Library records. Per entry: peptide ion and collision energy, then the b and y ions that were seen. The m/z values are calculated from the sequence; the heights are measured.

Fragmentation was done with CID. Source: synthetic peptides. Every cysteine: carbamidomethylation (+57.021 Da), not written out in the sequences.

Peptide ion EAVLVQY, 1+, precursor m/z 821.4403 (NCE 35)
(640.3665,100) b6
(621.3607,9) y5
(522.2922,11) y4
(512.3079,79) b5
(413.2395,34) b4
(409.2082,13) y3
(310.1397,15) y2
(300.1554,10) b3

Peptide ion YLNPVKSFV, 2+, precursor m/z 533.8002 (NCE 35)
(949.5142,19) b8
(903.5298,2) y8
(802.4457,4) b7
(790.4457,92) y7
(715.4138,6) b6
(676.4028,100) y6
(587.3188,6) b5
(579.3501,3) y5
(488.2504,2) b4
(480.2816,6) y4
(475.2607,24) b8^2
(452.2686,8) y8^2
(395.7265,31) y7^2
(391.1976,46) b3
(352.1867,3) y3
(338.7050,3) y6^2
(277.1547,43) b2
(265.1547,3) y2

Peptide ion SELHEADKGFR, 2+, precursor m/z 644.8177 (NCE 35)
(1114.5164,5) b10
(1072.5535,4) y9
(959.4694,21) y8
(910.4265,6) b8
(822.4105,58) y7
(782.3315,63) b7
(693.3679,41) y6
(667.3046,7) b6
(622.3307,20) y5
(601.3016,5) y10^2
(596.2675,28) b5
(536.7803,86) y9^2
(507.3038,100) y4
(480.2383,67) y8^2
(467.2249,17) b4
(411.7089,2) y7^2
(379.2088,9) y3
(322.1874,2) y2
(217.0819,3) b2